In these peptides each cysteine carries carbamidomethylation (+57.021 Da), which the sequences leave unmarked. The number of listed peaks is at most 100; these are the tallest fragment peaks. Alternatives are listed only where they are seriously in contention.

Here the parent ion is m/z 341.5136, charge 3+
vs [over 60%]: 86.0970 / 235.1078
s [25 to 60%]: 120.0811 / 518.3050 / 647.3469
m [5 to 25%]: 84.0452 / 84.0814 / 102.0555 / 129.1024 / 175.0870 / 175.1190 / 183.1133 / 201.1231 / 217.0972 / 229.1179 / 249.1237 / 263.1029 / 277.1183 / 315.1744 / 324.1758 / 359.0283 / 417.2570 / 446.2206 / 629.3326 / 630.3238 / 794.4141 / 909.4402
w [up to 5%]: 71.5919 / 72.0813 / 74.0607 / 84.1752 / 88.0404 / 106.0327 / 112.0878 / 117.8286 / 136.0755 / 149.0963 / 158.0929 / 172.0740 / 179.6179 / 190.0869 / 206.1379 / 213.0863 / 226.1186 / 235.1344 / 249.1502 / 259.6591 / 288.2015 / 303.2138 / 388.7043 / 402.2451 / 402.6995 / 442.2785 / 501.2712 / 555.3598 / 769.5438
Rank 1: LDFETNKR, 0.99
PTMs: none | Theoretical neutral mass: 1021.5193 Da | Backbone bonds with an ion: 7 of 7 | Observed mass: 1021.519 Da | Termini: one end was not made by the enzyme | Residues the ladder does not order: none
Interpreted peaks: 74.0607 is T immonium, 84.0452 is E-18 immonium, 84.0814 is K-17 immonium, 86.0970 is L/I immonium, 88.0404 is D immonium, 102.0555 is E immonium, 112.0878 is R-17 immonium, 120.0811 is F immonium, 158.0929 is y1-17, 175.1190 is y1, 201.1231 is a2, 229.1179 is b2, 235.1078 is internal DF-28, 249.1237 is internal FE-28, 259.6591 is y4^2, 263.1029 is internal DF, 277.1183 is internal FE, 303.2138 is y2, 315.1744 is y5-18^2, 324.1758 is y5^2, 388.7043 is y6-18^2, 417.2570 is y3, 446.2206 is y7-18^2, 518.3050 is y4, 629.3326 is y5-18, 630.3238 is y5-17, 647.3469 is y5, 794.4141 is y6, 909.4402 is y7

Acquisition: This one is from Verticillium dahliae JR2. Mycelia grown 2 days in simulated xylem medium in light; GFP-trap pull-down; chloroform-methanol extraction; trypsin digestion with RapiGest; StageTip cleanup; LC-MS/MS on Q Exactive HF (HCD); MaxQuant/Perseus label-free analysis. Experimental condition: strain: JR2; material: mycelium; medium: simulated xylem medium; time: 2 days; extract: GFP pull-down eluate. Peptides were produced with trypsin as the protease. Instrument for these spectra: Q Exactive HF. These are deconvoluted peaks, so an ion of higher charge, the precursor included, can appear at its 1+ m/z.